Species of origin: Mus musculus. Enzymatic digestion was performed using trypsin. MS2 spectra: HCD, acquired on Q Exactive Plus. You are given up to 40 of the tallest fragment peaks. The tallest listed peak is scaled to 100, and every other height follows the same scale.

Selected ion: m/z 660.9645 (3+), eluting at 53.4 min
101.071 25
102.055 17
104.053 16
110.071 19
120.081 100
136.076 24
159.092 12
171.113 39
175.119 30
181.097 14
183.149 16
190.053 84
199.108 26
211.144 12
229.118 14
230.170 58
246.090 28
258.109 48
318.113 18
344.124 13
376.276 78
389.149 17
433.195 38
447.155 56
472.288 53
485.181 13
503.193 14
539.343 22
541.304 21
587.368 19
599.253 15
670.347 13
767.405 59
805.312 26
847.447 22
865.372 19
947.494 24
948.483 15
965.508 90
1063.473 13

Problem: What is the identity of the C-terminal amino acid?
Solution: R (arginine).

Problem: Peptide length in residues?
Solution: Peptide length = 16 residues.

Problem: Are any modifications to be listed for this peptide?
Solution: Yes, it bears acetylation on the N-terminus, oxidation on M1 and phosphorylation on S12.

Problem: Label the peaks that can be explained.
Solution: 101.071 Q immonium, 102.055 E immonium, 104.053 M immonium, 171.113 int(PT-28), 175.119 y1, 181.097 int(PT-18), 183.149 int(LP-28), 190.053 b1, 199.108 int(PT), 211.144 int(LP), 246.090 int(MN), 258.109 int(QE), 318.113 b2, 389.149 int(QEM), 433.195 y7(2+), 447.155 b3, 472.288 y4, 503.193 int(QEMN), 670.347 y6-98, 767.405 y7-98, 965.508 y9-98, 1063.473 y9

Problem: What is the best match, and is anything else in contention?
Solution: (ac)-M(ox)QEMNLLPTPES(ph)PVTR (99%)

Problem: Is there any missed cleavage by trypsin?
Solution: Zero.